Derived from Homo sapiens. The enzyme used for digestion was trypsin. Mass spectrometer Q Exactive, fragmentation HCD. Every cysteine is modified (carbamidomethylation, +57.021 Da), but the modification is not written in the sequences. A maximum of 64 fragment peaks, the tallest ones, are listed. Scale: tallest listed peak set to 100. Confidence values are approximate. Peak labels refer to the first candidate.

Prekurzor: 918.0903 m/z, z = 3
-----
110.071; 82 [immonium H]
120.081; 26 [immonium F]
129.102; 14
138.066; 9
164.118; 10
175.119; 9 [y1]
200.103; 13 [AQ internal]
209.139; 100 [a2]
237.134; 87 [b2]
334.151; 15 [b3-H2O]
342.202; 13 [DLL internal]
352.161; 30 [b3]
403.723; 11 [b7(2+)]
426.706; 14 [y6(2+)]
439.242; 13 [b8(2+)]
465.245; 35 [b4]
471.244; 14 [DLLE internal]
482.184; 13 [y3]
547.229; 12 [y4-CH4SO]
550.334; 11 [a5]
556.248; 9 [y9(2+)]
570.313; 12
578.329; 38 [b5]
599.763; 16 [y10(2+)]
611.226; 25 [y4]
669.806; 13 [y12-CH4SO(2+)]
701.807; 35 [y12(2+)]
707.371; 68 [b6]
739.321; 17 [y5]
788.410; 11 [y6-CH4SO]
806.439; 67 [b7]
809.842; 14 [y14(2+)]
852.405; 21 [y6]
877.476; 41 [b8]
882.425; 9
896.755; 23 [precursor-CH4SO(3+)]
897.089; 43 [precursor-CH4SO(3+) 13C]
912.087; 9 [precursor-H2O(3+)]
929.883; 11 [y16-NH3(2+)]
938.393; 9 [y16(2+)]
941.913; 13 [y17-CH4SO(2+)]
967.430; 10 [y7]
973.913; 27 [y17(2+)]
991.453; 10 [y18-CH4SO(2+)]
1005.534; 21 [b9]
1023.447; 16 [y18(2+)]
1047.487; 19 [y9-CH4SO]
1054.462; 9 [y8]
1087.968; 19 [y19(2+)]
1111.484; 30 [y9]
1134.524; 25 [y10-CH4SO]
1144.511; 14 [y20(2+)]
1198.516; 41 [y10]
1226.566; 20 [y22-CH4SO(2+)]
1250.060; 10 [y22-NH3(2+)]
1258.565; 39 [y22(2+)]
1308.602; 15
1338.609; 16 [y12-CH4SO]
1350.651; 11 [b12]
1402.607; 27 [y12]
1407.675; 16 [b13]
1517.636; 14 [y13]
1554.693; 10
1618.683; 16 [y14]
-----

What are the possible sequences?
HVDLLEVAQETDGFSGSDLKEM(ox)CR, probability 0.99

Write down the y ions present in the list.
y1, y3, y4, y5, y6, y7, y8, y9, y10, y12, y13, y14, y16, y17, y18, y19, y20 and y22.

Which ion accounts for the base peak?
That peak, m/z 209.139, is a2: the first 2 residues (HV), charge 1+, minus CO.